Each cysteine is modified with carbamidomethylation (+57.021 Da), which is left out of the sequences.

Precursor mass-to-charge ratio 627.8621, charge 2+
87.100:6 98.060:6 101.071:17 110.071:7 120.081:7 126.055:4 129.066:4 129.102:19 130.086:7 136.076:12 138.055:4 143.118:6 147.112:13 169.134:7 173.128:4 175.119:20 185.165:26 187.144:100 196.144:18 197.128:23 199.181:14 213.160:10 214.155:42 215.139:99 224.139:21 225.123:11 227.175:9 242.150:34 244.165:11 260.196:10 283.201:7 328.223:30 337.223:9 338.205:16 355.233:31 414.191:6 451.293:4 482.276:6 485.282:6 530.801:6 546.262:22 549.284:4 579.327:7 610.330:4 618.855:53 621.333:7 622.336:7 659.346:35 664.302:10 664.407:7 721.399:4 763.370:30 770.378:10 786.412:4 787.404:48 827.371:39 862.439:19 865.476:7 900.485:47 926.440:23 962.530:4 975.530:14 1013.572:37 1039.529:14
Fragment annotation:
m/z 618.855: precursor-H2O^2
m/z 787.404: y6
m/z 900.485: y7
m/z 214.155: a2
m/z 1013.572: y8
m/z 659.346: y5
m/z 242.150: b2
m/z 355.233: b3
m/z 546.262: y4
m/z 224.139: b2-H2O
m/z 175.119: y1
m/z 101.071: a1
m/z 338.205: b3-NH3
m/z 225.123: b2-NH3
m/z 770.378: y6-NH3
m/z 337.223: b3-H2O
m/z 451.293: b4-NH3
Assignment: QLLLQLNQQ[Deamidated]R 0.40; QLLLQLNQ[Deamidated]QR 0.30; QLLLQLN[Deamidated]QQR 0.25
Protein's organism: Homo sapiens
Probable second peptide in the scan: TLLVYDM[Oxidation]NLR (2+, m/z 627.33): b2 215.139, b3 328.223, y4 549.284, y6 827.371, y7 926.440, y8 1039.529

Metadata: Organism: Homo sapiens. Sample conditions: method: label-free. The digest was prepared with trypsin. The spectra were recorded with HCD fragmentation.